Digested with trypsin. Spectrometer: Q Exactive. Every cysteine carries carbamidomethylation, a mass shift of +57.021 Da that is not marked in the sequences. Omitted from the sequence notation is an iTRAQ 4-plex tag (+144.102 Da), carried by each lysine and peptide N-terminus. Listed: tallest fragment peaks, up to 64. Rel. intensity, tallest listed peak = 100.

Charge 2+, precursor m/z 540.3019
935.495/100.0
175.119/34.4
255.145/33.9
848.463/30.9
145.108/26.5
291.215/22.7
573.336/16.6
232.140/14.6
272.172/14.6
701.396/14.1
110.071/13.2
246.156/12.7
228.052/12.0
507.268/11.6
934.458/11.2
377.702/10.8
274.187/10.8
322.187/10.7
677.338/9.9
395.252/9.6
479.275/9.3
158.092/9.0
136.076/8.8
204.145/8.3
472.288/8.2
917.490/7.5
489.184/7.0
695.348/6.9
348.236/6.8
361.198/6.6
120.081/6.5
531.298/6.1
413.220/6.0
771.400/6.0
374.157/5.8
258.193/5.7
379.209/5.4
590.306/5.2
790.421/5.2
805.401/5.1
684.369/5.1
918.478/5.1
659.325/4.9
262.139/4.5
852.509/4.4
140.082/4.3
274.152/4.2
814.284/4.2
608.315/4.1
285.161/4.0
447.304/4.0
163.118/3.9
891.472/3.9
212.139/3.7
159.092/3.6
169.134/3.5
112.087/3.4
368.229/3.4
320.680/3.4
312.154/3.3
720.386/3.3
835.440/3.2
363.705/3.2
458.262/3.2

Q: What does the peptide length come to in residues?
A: The peptide is 8 residues long.

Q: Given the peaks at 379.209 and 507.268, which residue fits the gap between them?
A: Gap: 128.059 | Match: glutamine (Q) | Residue mass: 128.059

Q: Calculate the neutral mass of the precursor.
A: Neutral mass = 2 × (m/z − 1.00728) = 1078.589 Da.

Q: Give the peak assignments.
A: 112.09 -> immonium R-17; 120.08 -> immonium F; 145.11 -> tag ion; 158.09 -> y1-17; 175.12 -> y1; 204.15 -> a1; 232.14 -> b1; 255.15 -> y2-17; 272.17 -> y2; 361.20 -> b2-18; 368.23 -> y3-17; 379.21 -> b2; 472.29 -> y4; 479.28 -> a3; 507.27 -> b3; 531.30 -> p-18^2; 573.34 -> y5; 590.31 -> b4-18; 608.32 -> b4; 677.34 -> b5-18; 684.37 -> y6-17; 695.35 -> b5; 701.40 -> y6; 790.42 -> b6-18; 848.46 -> y7

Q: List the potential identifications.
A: SFQTSLPR
Chance of being right: 99%
Other candidates: none in contention

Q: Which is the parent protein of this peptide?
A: Carnitine O-palmitoyltransferase 1, liver isoform (Cpt1a, P97742), residues 166 to 173.

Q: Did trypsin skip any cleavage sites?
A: No, none.